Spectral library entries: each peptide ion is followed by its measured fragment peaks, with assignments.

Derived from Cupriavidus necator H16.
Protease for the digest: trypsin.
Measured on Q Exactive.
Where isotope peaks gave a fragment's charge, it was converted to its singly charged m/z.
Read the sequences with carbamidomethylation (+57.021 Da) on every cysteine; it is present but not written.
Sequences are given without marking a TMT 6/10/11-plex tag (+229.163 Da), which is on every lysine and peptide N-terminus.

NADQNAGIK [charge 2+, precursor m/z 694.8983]
120.082 <0.125>
133.062 <0.072>
173.150 <0.188>
175.119 <0.063>
186.154 <0.113>
230.171 <1.000> cleaved tag
273.214 <0.119>
301.209 <0.197>
331.219 <0.080>
344.214 <0.216> b1
345.198 <0.056>
358.231 <0.067>
376.277 <0.378> y1
387.257 <0.086> a2
415.251 <0.192> b2
472.273 <0.095>
530.279 <0.444> b3
544.367 <0.085>
546.382 <0.155> y3
560.288 <0.110>
591.347 <0.069>
617.420 <0.083> y4
619.342 <0.059>
658.333 <0.067> b4
686.888 <0.074>
707.359 <0.089>
772.380 <0.109> b5
821.395 <0.062>
842.494 <0.084> y6-NH3
843.420 <0.092> b6
859.522 <0.182> y6
900.437 <0.095> b7
974.548 <0.089> y7
1013.523 <0.056> b8
1045.590 <0.049> y8
1200.730 <0.054>
1215.656 <0.080>
1233.673 <0.614>
1370.771 <0.225>
1386.967 <0.112>
Estimated confidence: 99%

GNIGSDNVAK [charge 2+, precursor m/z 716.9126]
101.072 <0.017>
110.072 <0.018>
112.088 <0.016>
158.094 <0.017>
173.151 <0.042>
175.120 <0.058>
186.154 <0.039>
230.171 <0.274> cleaved tag
287.193 <0.050> b1
301.209 <0.028>
373.242 <0.025> a2
376.278 <0.108> y1
401.237 <0.094> b2
414.293 <0.019>
447.315 <0.098> y2
486.326 <0.064> a3
514.321 <0.049> b3
546.382 <0.023> y3
571.342 <0.030> b4
660.426 <0.095> y4
688.348 <0.048>
773.400 <0.113> b6
775.453 <0.018> y5
862.484 <0.018> y6
887.444 <0.088> b7
919.506 <0.077> y7
958.518 <0.026> a8
986.511 <0.054> b8
1003.476 <0.017>
1032.590 <0.025> y8
1057.549 <0.049> b9
1075.563 <0.016>
1203.662 <0.029>
1257.640 <0.016>
1259.656 <0.019>
1260.678 <0.066>
1277.702 <0.340>
1413.770 <0.059>
1415.795 <0.083>
1432.822 <1.000> p
Estimated confidence: 99%

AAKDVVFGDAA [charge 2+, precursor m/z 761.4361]
110.072 <0.040>
117.067 <0.032>
120.081 <0.106> F immonium
136.076 <0.045>
143.119 <0.039>
161.093 <0.036> y2
173.150 <0.057>
175.120 <0.048>
187.072 <0.035> internal-DA
209.093 <0.079>
230.171 <0.296> cleaved tag
273.213 <0.042> a1
301.208 <0.066> b1
320.125 <0.057> internal-FGD
365.147 <0.035>
372.246 <0.036> b2
376.277 <0.051>
422.268 <0.035>
573.381 <0.041>
689.414 <0.133>
700.457 <0.119>
729.506 <0.039> b3
772.549 <0.035>
788.483 <0.079>
844.532 <1.000> b4
887.550 <0.092>
915.605 <0.047> a5
943.600 <0.482> b5
1014.674 <0.170> a6
1034.619 <0.042>
1042.669 <0.466> b6
1161.742 <0.099> a7
1189.737 <0.153> b7
1206.668 <0.115>
1246.758 <0.081> b8
1289.801 <0.033>
1361.785 <0.728> b9
1366.754 <0.140>
1432.822 <0.082> b10
1456.880 <0.032>
Estimated confidence: 99%